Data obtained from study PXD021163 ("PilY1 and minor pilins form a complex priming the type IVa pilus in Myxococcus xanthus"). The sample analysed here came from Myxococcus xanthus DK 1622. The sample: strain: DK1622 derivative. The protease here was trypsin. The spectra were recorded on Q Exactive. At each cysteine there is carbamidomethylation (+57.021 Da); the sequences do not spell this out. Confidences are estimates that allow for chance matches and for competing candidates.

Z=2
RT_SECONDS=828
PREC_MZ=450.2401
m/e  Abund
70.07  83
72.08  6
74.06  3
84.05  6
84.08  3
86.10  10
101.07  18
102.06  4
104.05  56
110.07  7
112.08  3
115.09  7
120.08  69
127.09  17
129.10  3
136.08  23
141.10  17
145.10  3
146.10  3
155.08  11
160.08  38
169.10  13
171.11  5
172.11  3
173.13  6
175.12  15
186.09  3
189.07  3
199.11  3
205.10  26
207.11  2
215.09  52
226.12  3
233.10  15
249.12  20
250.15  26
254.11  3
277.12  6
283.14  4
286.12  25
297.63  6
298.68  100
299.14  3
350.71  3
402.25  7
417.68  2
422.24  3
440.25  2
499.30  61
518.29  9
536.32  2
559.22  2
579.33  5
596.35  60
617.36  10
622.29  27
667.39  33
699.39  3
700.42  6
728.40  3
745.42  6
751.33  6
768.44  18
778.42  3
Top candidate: MTAPPGVAR (0.99)
Modifications: none | Chemical formula: C38H66N12O11S | Calculated mass: 898.4695 Da | Error: -4.2 ppm | Bonds covered: 6 of 8 | From protein: Uncharacterized protein (MXAN_1170, Q1DD43) | Location: 17-25 | Species: Myxococcus xanthus
Fragment assignments: y1 (175.12), y4 (402.25), y5 (499.30), y5²⁺ (250.15), y6 (596.35), y6²⁺ (298.68), y7 (667.39), y8 (768.44), b2 (233.10), y6-NH3 (579.33), b2-H2O (215.09), b3-H2O (286.12), a2 (205.10), int(AP-CO) (141.10), int(AP) (169.10), int(VA) (171.11), int(PPGVA) (422.24), imm P (70.07), imm V (72.08), imm T (74.06), imm M (104.05)
Probably mixed in: GPQVTIER, charge 2, m/z 450.25; its peaks: b2 (155.08), b3 (283.14), y4 (518.29), y5 (617.36), y6 (745.42)